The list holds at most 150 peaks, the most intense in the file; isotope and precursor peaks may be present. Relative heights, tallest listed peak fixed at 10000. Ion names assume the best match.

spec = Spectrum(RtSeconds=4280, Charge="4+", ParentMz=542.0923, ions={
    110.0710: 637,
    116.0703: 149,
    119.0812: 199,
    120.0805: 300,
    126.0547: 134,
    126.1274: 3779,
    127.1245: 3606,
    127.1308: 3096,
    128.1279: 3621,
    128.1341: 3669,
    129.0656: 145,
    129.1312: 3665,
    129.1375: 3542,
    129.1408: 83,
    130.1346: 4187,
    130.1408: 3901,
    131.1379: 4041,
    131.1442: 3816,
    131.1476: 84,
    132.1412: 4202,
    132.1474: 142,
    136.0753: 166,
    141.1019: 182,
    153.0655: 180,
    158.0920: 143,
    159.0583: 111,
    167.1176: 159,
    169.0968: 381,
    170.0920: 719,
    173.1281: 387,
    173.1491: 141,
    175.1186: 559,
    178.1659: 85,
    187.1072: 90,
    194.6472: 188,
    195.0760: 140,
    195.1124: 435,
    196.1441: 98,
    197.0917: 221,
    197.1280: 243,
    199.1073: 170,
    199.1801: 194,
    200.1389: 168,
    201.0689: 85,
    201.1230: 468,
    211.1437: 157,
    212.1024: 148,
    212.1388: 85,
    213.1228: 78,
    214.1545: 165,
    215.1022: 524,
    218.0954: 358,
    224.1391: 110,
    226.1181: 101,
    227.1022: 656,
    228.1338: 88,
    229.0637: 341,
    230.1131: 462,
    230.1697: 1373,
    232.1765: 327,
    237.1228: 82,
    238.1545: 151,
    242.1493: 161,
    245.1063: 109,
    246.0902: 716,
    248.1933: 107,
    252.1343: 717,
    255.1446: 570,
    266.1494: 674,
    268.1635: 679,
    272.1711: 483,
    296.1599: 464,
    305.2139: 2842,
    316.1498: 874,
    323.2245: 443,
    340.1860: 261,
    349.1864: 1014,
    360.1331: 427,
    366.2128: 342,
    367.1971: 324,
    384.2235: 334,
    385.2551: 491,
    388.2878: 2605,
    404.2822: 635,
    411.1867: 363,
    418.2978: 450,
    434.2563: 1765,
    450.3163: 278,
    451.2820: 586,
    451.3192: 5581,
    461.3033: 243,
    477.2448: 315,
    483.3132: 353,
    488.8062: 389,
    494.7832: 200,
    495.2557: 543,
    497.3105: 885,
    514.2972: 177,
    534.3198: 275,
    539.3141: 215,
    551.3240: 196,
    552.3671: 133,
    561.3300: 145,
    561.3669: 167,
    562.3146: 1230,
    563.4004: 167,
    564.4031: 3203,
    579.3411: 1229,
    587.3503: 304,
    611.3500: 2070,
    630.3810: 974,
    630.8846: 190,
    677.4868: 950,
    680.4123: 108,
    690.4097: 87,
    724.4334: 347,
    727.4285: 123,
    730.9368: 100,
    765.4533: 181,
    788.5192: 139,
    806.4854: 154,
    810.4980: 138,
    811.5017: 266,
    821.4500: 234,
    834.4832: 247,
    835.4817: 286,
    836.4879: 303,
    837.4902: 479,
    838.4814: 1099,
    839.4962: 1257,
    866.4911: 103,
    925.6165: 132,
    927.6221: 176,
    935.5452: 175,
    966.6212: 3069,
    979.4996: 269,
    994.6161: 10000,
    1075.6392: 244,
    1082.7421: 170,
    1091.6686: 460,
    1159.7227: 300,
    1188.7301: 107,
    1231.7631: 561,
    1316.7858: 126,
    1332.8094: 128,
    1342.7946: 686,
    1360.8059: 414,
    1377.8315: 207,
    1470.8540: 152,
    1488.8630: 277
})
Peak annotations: 451.3192: y1; 564.4031: y2; 677.4868: y3; 434.2563: b1; 562.3146: b2; 994.6161: b3; 1091.6686: b4; 1188.7301: b5; 630.3810: b6++; 1360.8059: b7; 1488.8630: b8; 788.5192: y4-NH3; 488.8062: b3-H2O++; 1342.7946: b7-H2O; 1470.8540: b8-H2O; 534.3198: a2; 966.6212: a3; 1332.8094: a7; 141.1019: PA-CO internal; 167.1176: PP-CO internal; 169.0968: PA internal; 195.1124: PP internal; 212.1024: TQ-H2O internal; 214.1545: QL-CO internal; 230.1131: TQ internal; 242.1493: QL internal; 266.1494: PPA internal; 367.1971: PPAT internal; 495.2557: PPATQ internal; 561.3669: QK[TMTpro] internal; 305.2139: tag ion; 126.1274: tag reporter; 127.1245: tag reporter; 127.1308: tag reporter; 128.1279: tag reporter; 128.1341: tag reporter; 129.1312: tag reporter; 129.1375: tag reporter; 129.1408: tag reporter; 130.1346: tag reporter; 130.1408: tag reporter; 131.1379: tag reporter; 131.1442: tag reporter; 131.1476: tag reporter; 132.1412: tag reporter; 132.1474: tag reporter; 630.8846: b6++ isotope
First choice: [TMTpro]-EQK[TMTpro]PPATQLLK[TMTpro]
Confidence: very high
Calculated mass: 2164.3401 Da | Precursor mass error: -0.0 ppm | Matched intensity: 68% | Bond coverage: 10 of 10 | Protein: Cysteine--tRNA ligase, cytoplasmic (Cars1, Q9ER72) | Location: 200-210 | Species: Mus musculus

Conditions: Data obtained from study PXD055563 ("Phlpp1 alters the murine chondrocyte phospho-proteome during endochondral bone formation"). The sample derives from Mus musculus. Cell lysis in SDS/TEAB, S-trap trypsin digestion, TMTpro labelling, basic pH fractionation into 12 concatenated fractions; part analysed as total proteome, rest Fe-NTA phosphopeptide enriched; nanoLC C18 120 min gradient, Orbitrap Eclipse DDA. Experimental condition: material: chondrocytes; extract: total protein (unenriched); fraction: 01. Proteolytic enzyme: trypsin.